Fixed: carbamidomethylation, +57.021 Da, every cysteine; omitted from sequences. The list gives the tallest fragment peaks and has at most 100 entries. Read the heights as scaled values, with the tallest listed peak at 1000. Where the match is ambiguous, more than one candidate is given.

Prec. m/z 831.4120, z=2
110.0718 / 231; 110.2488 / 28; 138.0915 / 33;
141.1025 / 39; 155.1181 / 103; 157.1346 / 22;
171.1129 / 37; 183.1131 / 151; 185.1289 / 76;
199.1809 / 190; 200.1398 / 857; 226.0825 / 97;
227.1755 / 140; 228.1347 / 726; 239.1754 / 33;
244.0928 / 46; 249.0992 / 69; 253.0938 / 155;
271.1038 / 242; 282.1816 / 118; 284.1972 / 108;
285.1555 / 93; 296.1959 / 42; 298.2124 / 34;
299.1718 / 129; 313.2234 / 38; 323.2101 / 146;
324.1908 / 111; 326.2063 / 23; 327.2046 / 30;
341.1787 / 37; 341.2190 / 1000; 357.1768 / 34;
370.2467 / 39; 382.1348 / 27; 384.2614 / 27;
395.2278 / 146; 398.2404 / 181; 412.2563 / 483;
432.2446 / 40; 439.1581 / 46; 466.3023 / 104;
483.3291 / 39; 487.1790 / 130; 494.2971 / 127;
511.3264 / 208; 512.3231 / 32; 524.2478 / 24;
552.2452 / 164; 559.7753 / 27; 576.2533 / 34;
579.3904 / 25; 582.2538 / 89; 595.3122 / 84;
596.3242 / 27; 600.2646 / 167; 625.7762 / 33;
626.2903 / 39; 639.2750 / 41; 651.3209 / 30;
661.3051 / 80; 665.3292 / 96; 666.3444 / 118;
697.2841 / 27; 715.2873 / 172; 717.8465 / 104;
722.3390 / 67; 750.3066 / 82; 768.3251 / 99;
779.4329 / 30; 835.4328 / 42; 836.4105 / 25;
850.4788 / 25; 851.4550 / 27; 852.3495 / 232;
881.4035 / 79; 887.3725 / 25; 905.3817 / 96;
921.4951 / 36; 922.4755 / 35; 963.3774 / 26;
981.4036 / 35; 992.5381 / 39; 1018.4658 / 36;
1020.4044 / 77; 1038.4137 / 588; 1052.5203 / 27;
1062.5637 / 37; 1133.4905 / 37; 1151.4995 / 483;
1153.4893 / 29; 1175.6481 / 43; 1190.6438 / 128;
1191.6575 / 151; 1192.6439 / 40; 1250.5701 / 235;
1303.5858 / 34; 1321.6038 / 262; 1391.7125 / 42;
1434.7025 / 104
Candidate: NLIAVLGEHDLSEHD
ID confidence: very strong
Close rivals: none in contention
Modifications: none | Monoisotopic mass: 1660.8057 Da | Mass error: +2.3 ppm | Share of listed intensity explained: 71% | Source protein: Coagulation factor VII (F7, P08709) | Taxon: Homo sapiens
Interpreted peaks: 341.22 is b3 | 200.14 is a2 | 228.13 is b2 | 1038.41 is y9 | 412.26 is b4 | 1151.50 is y10 | 1321.60 is y12 | 271.10 is y2 | 1250.57 is y11 | 852.35 is y7 | 110.07 is immonium H | 511.33 is b5 | 199.18 is internal LI-CO | 715.29 is y6 | 600.26 is y5 | 253.09 is y2-H2O | 323.21 is b3-H2O | 395.23 is b4-NH3 | 227.18 is internal LI | 487.18 is y4 | 494.30 is b5-NH3 | 324.19 is b3-NH3 | 284.20 is internal IAV | 717.85 is y13^2+ | 1434.70 is y13 | 582.25 is y5-H2O | 661.31 is y12^2+ | 1020.40 is y9-H2O | 185.13 is internal IA | 439.16 is internal GEHD | 1175.65 is b11 | 1391.71 is b13 | 483.33 is a5 | 313.22 is a3 | 1133.49 is y10-H2O | 171.11 is internal AV | 1062.56 is b10 | 981.40 is y8 | 576.25 is y10^2+ | 1303.59 is y12-H2O | 298.21 is internal LIA | 384.26 is a4 | 382.13 is y3-H2O | 697.28 is y6-H2O | 963.38 is y8-H2O | 157.13 is internal IA-CO

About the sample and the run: The sample material stems from Homo sapiens. Fragmentation method: HCD.